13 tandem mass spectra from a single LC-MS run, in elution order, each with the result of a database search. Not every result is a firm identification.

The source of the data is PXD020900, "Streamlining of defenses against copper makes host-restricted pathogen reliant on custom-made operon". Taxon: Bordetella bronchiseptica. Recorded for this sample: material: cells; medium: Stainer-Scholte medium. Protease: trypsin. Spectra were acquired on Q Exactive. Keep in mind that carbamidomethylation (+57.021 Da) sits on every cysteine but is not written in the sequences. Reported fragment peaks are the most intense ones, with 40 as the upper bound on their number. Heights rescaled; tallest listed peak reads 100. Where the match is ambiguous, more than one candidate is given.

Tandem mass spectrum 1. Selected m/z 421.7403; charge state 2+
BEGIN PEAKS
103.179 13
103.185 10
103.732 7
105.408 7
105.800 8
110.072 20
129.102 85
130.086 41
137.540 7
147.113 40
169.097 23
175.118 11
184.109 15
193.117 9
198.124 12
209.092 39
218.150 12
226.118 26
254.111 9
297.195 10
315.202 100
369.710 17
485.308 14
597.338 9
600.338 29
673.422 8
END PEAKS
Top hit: NKDGIPAK
Assignment confidence: high
Formula: C36H63N11O12 | Calculated monoisotopic mass: 841.4658 Da | Protein: Large ribosomal subunit protein uL2 (rplB, Q7WRC2) | Protein positions: 70-77 | Species: Bordetella bronchiseptica
Matched peaks: 129.10 y1-H2O, 130.09 y1-NH3, 147.11 y1, 169.10 int(PA), 218.15 y2, 226.12 b2-NH3, 315.20 y3, 485.31 y5, 600.34 y6

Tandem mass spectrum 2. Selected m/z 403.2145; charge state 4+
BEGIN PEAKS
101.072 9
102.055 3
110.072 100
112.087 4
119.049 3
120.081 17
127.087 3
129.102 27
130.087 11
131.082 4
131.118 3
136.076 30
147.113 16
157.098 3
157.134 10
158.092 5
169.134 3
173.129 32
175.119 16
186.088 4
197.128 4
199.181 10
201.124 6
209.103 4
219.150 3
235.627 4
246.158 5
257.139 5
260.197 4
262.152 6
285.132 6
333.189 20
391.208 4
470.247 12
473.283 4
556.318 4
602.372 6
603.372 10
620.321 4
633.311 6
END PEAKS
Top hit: HFVGRPSPVYHASR
Assignment confidence: high
Formula: C73H108N24O18 | Calculated monoisotopic mass: 1608.8273 Da | Protein: Tryptophan synthase beta chain (trpB, Q7WD04) | Protein positions: 55-68 | Species: Bordetella bronchiseptica
Matched peaks: 110.07 immonium H, 112.09 immonium R-NH3, 120.08 immonium F, 129.10 int(VG-CO), 136.08 immonium Y, 157.10 int(VG), 158.09 y1-NH3, 169.13 int(PV-CO), 175.12 y1, 197.13 int(PV), 209.10 int(HA), 235.63 y4++, 257.14 a2, 262.15 y2, 285.13 b2, 333.19 y3, 391.21 b7++, 470.25 y4, 633.31 y5

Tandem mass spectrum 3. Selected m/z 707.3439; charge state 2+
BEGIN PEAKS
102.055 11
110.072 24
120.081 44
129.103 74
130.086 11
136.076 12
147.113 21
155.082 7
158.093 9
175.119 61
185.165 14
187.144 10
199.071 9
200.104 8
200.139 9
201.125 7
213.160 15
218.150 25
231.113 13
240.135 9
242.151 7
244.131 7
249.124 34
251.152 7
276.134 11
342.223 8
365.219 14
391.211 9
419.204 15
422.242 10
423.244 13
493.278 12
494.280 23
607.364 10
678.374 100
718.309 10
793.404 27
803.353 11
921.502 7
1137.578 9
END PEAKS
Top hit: EFSEKDPMFKR
Assignment confidence: high
Formula: C63H96N16O19S | Calculated monoisotopic mass: 1412.6758 Da | Protein: ABC transporter, substrate-binding protein, family 7 (L490_1942, A0ABR4RFF2) | Protein positions: 320-330 | Species: Bordetella bronchiseptica
Matched peaks: 102.06 a1, 120.08 immonium F, 158.09 y1-NH3, 175.12 y1, 244.13 int(KD), 249.12 a2, 678.37 y5, 718.31 b6-H2O, 793.40 y6, 921.50 y7, 1137.58 y9

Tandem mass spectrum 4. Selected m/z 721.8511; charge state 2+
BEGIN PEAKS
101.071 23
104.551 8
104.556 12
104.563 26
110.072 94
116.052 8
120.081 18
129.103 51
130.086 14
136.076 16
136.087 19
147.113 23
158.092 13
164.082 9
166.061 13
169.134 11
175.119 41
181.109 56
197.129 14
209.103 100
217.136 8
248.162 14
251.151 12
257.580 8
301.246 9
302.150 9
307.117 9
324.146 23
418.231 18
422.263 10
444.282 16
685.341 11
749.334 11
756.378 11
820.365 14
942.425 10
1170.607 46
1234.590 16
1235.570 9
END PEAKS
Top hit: HAPFGLAGGGAGAM(+15.99)GR
Assignment confidence: fairly high
Formula: C61H95N21O18S | Calculated monoisotopic mass: 1441.6885 Da | Protein: Hydantoinase B/oxoprolinase (L490_2794, A0ABR4RJK1) | Protein positions: 1152-1167 | Species: Bordetella bronchiseptica
Matched peaks: 110.07 immonium H, 120.08 immonium F, 158.09 y1-NH3, 175.12 y1, 181.11 a2, 209.10 b2, 302.15 int(PFG), 685.34 y9-CH4SO, 749.33 y9, 756.38 y10-CH4SO, 820.37 y10, 1170.61 y14-CH4SO, 1234.59 y14

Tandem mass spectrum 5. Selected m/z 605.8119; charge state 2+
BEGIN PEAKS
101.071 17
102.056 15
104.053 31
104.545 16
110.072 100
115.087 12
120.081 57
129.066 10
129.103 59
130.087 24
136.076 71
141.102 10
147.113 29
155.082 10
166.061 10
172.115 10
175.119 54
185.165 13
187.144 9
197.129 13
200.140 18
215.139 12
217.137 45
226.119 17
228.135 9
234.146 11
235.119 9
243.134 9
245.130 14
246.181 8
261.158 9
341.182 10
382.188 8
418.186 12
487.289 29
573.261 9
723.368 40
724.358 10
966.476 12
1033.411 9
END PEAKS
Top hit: MLYTSQPGVSK
Assignment confidence: fairly high
Formula: C53H87N13O17S | Calculated monoisotopic mass: 1209.6064 Da | Protein: LysR substrate-binding domain protein (L490_3507, A0ABR4RK61) | Protein positions: 25-35 | Species: Bordetella bronchiseptica
Matched peaks: 101.07 immonium Q, 104.05 immonium M, 129.10 y1-H2O, 130.09 y1-NH3, 136.08 immonium Y, 147.11 y1, 217.14 a2, 234.15 y2, 245.13 b2, 341.18 int(PGVS), 487.29 y5

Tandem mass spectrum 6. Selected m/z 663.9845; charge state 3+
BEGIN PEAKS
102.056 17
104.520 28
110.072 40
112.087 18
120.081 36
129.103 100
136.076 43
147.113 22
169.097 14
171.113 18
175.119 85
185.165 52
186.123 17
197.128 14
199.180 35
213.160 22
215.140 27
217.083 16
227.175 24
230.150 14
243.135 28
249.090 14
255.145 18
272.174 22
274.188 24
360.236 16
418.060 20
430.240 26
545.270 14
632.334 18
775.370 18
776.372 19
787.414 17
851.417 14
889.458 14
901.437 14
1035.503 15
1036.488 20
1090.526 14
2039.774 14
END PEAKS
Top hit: VLDTKNPAM(+15.99)QEMADSAPR
Assignment confidence: low
Other contenders: VLDTKNPAMQEM(+15.99)ADSAPR, low
Too few site-determining ions to place the modification firmly.
Protein: Histidine--tRNA ligase (hisS, Q7WHN1) | Protein positions: 210-227 | Species: Bordetella bronchiseptica
Matched peaks, assuming the first: 102.06 immonium E, 112.09 immonium R-NH3, 175.12 y1, 185.17 a2, 213.16 b2, 255.15 y2-NH3, 272.17 y2, 430.24 y4, 545.27 y5

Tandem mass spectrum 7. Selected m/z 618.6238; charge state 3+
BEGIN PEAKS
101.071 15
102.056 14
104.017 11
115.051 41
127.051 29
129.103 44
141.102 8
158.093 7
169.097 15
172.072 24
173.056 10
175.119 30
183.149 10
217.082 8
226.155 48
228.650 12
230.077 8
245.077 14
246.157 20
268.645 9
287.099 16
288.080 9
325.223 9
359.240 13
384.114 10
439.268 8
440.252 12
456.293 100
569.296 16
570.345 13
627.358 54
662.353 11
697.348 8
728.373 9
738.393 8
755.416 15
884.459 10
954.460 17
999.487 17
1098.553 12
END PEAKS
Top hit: GGGDDEPKVDEQGNPLAR
Assignment confidence: high
Formula: C75H120N24O31 | Calculated monoisotopic mass: 1852.8551 Da | Protein: Serine--tRNA ligase (serS, Q7WCM7) | Protein positions: 233-250 | Species: Bordetella bronchiseptica
Matched peaks: 101.07 immonium Q, 102.06 immonium E, 115.05 b2, 158.09 y1-NH3, 172.07 b3, 173.06 int(GD), 175.12 y1, 217.08 int(DE-CO), 226.16 int(PK), 228.65 y4++, 230.08 int(GGD), 245.08 int(DE), 246.16 y2, 287.10 b4, 288.08 int(GDD), 325.22 int(PKV), 359.24 y3, 384.11 b5-H2O, 439.27 y4-NH3, 440.25 int(PKVD), 456.29 y4, 569.30 int(PKVDE), 627.36 y6, 662.35 y12++, 697.35 int(PKVDEQ), 738.39 y7-NH3, 755.42 y7, 884.46 y8, 999.49 y9, 1098.55 y10

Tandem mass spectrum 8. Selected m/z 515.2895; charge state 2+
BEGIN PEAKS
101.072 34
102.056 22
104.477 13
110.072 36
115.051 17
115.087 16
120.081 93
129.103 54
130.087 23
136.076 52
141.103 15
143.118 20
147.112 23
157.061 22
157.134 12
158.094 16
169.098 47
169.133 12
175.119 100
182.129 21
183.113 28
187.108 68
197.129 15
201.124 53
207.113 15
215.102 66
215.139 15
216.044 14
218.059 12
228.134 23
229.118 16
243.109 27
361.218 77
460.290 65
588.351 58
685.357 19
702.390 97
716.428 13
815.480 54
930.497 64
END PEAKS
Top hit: VDLNQVSVR
Assignment confidence: high
Formula: C43H76N14O15 | Calculated monoisotopic mass: 1028.5615 Da | Protein: Outer membrane autotransporter barrel domain protein (L490_2086, A0ABR4R9F5) | Protein positions: 98-106 | Species: Bordetella bronchiseptica
Matched peaks: 101.07 immonium Q, 158.09 y1-NH3, 175.12 y1, 187.11 a2, 201.12 int(DL-CO), 215.10 b2, 228.13 int(LN), 229.12 int(DL), 243.11 int(NQ), 361.22 y3, 460.29 y4, 588.35 y5, 685.36 y6-NH3, 702.39 y6, 815.48 y7, 930.50 y8

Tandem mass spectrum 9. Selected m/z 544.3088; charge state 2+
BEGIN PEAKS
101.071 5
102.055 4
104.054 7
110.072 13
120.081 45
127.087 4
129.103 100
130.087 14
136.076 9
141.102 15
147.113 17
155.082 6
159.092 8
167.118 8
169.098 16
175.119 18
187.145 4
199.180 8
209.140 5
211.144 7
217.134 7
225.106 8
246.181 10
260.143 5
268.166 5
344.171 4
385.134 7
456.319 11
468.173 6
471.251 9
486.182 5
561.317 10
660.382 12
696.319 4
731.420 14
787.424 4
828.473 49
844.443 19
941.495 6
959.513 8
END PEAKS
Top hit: KMPAVSLWR
Assignment confidence: high
Formula: C50H82N14O11S | Calculated monoisotopic mass: 1086.6008 Da | Protein: Ribonucleoside-diphosphate reductase (nrdA, A0A0H3LQT8) | Protein positions: 541-549 | Species: Bordetella bronchiseptica
Matched peaks: 104.05 immonium M, 159.09 immonium W, 175.12 y1, 260.14 b2, 268.17 int(PAV), 344.17 y2-NH3, 471.25 y8-H2O++, 561.32 y4, 660.38 y5, 731.42 y6, 828.47 y7, 941.50 y8-H2O, 959.51 y8

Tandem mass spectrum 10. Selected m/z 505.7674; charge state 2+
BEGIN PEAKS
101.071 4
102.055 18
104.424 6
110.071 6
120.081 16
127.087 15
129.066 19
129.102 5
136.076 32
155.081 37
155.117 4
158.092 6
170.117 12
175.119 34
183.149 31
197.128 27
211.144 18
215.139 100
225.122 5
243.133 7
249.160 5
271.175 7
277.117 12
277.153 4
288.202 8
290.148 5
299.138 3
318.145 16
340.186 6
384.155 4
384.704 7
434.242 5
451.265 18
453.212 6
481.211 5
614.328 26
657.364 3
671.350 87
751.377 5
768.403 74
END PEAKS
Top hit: EIPGYYLR
Assignment confidence: high
Formula: C48H71N11O13 | Calculated monoisotopic mass: 1009.5233 Da | Protein: Leucine--tRNA ligase (leuS, Q7WH33) | Protein positions: 193-200 | Species: Bordetella bronchiseptica
Matched peaks: 102.06 a1, 127.09 int(PG-CO), 136.08 immonium Y, 155.08 int(PG), 158.09 y1-NH3, 175.12 y1, 183.15 int(IP-CO), 211.14 int(IP), 215.14 a2, 225.12 b2-H2O, 243.13 b2, 249.16 int(YL-CO), 271.18 y2-NH3, 277.15 int(YL), 288.20 y2, 318.15 int(PGY), 340.19 b3, 384.16 int(GYY), 384.70 y6++, 434.24 y3-NH3, 451.27 y3, 481.21 int(PGYY), 614.33 y4, 671.35 y5, 751.38 y6-NH3, 768.40 y6

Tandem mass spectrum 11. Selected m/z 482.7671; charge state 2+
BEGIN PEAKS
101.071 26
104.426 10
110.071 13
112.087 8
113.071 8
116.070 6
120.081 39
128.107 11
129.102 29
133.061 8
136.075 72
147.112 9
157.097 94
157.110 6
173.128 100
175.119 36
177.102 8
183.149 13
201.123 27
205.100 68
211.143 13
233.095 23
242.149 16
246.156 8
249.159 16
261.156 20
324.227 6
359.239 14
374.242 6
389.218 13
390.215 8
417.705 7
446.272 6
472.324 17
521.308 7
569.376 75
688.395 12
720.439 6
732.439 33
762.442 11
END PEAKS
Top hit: TMYPLLAR
Assignment confidence: high
Formula: C44H73N11O11S | Calculated monoisotopic mass: 963.5212 Da | Protein: Glycoside hydrolase, family 31 (L490_3987, A0ABR4RAW1) | Protein positions: 359-366 | Species: Bordetella bronchiseptica
Matched peaks: 112.09 immonium R-NH3, 136.08 immonium Y, 157.11 y1-H2O, 175.12 y1, 205.10 a2, 233.10 b2, 246.16 y2, 324.23 int(PLL), 359.24 y3, 472.32 y4, 569.38 y5, 732.44 y6

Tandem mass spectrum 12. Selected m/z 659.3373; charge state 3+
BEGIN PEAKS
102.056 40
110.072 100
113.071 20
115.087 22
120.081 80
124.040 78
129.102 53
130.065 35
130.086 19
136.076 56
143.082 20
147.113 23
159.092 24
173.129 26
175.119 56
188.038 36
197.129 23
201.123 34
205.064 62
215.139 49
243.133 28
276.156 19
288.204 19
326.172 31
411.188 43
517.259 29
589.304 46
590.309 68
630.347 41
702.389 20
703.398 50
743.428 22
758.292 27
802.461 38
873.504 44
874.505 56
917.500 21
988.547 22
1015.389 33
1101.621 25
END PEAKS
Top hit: GM(+15.99)VSSPHYLASGSGLEVLR
Assignment confidence: fairly high
Formula: C85H138N24O28S | Calculated monoisotopic mass: 1974.9833 Da | Protein: Glutathione hydrolase proenzyme (ggt_1, A0ABR4RG73) | Protein positions: 19-37 | Species: Bordetella bronchiseptica
Matched peaks: 102.06 immonium E, 110.07 immonium H, 136.08 immonium Y, 175.12 y1, 205.06 b2, 288.20 y2, 917.50 y9, 988.55 y10, 1101.62 y11

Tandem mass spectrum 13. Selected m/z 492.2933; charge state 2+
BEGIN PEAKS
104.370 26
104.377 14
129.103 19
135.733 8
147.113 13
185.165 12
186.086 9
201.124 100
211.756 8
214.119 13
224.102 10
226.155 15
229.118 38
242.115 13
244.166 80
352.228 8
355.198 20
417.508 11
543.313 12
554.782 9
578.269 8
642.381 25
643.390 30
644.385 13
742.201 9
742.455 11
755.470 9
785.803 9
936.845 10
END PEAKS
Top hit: DLIVGLEPK
Assignment confidence: high
Formula: C45H78N10O14 | Calculated monoisotopic mass: 982.5699 Da | Protein: Poly(A) polymerase I (pcnB, A0ABR4RAM3) | Protein positions: 63-71 | Species: Bordetella bronchiseptica
Matched peaks: 129.10 y1-H2O, 147.11 y1, 201.12 a2, 226.16 y2-H2O, 229.12 b2, 244.17 y2, 355.20 y3-H2O, 543.31 y5, 642.38 y6, 755.47 y7